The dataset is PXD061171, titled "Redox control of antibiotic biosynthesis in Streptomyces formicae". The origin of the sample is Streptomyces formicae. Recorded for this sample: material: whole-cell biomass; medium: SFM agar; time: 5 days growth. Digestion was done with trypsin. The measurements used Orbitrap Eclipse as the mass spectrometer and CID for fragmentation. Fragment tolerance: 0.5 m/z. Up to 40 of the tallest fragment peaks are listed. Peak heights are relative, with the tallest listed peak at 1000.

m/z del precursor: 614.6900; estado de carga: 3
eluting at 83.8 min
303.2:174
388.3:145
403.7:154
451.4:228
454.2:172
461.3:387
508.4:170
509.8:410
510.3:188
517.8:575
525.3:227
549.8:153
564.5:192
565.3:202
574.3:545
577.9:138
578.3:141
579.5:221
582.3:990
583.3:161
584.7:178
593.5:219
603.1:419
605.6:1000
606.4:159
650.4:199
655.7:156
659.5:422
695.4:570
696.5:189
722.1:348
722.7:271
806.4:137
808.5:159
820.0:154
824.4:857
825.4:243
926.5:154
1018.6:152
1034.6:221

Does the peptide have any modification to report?
Yes, the peptide has a TMTpro tag on the N-terminus.

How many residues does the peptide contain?
Residue count: 15.

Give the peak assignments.
* 454.2 = y(4)
* 525.3 = y(5) +A
* 582.3 = y(6) +G
* 695.4 = y(7) +L
* 808.5 = y(8) +L
* 461.3 = y(9)^2 +L
* 1018.6 = y(10) +P
* 509.8 = y(10)^2
* 824.4 = b(5)
* 1034.6 = b(7) +PL
* 517.8 = b(7)^2
* 574.3 = b(8)^2 +L
* 659.5 = b(10)^2 +LG
* 806.4 = b(5)-18
* 650.4 = b(10)-18^2
* 565.3 = y(6)-17 or b(8)-18^2
* 583.3 = y(6) iso1
* 696.5 = y(7) iso1
* 825.4 = b(5) iso1

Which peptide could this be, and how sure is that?
#1 (tmtpro)-AEFTAPLLLGAAAHR (prob. 99%)

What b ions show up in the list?
b5, b7, b8 and b10.

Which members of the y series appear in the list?
y4, y5, y6, y7, y8, y9 and y10.